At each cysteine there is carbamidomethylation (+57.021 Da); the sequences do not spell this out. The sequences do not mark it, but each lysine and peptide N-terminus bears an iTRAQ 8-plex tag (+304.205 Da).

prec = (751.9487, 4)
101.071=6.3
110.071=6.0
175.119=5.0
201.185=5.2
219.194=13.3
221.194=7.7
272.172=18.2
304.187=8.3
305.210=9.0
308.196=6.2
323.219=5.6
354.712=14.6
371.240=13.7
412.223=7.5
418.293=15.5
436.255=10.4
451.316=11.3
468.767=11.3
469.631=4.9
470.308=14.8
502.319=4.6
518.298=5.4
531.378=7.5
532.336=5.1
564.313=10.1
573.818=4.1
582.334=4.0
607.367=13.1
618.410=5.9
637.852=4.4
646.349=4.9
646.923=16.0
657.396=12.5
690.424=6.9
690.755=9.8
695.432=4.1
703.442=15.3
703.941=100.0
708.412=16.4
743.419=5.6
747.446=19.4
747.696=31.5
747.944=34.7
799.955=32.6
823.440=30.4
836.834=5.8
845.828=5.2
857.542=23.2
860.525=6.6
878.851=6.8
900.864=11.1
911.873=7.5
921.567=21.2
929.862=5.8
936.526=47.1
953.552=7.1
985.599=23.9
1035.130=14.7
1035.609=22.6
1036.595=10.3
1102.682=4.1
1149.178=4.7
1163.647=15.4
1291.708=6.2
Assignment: LLSIEKNPPIQQVIDTHVVPR (confident, 99%)
Modifications: only the fixed ones | Chemical formula: C122[13C]14H230N36[15N]2O37 | Cleavages seen: 17 of 20 | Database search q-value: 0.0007 | Measured neutral mass: 3003.766 Da | Order not shown by the fragments: I4-E5, P8-I10
Assignments: y(1) 175.119, y(2) 272.172, y(3) 371.240, y(4) 470.308, y(5) 607.367, y(5)++ 304.187, y(6) 708.412, y(6)++ 354.712, y(7) 823.440, y(7)++ 412.223, y(8) 936.526, y(8)++ 468.767, y(9) 1035.609, y(9)++ 518.298, y(10) 1163.647, y(10)++ 582.334, y(11) 1291.708, y(11)++ 646.349, y(14)++ 799.955, b(1) 418.293, b(2) 531.378, b(3) 618.410, b(5) 860.525, b(6)++ 646.923, b(7)++ 703.941, b(10)++ 857.542, b(11)++ 921.567, b(12)++ 985.599, b(13)++ 1035.130, b(15)++ 1149.178, b(17)+++ 845.828, b(18)+++ 878.851, b(19)+++ 911.873, y(10)-NH3++ 573.818, y(11)-NH3++ 637.852, b(7)-NH3++ 695.432, p-H2O++++ 747.446, p-NH3++++ 747.696, internal-PPI 308.196, internal-PPIQ 436.255, internal-PPIQQ 564.313, Imm-Q 101.071, Imm-H 110.071, tag ion 305.210, p-NH3++++ iso1 747.944

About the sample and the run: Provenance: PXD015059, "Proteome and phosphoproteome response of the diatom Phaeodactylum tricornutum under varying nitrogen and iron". The sample analysed here came from Phaeodactylum tricornutum. Digestion: trypsin. What were the spectra measured on? LTQ Orbitrap Velos.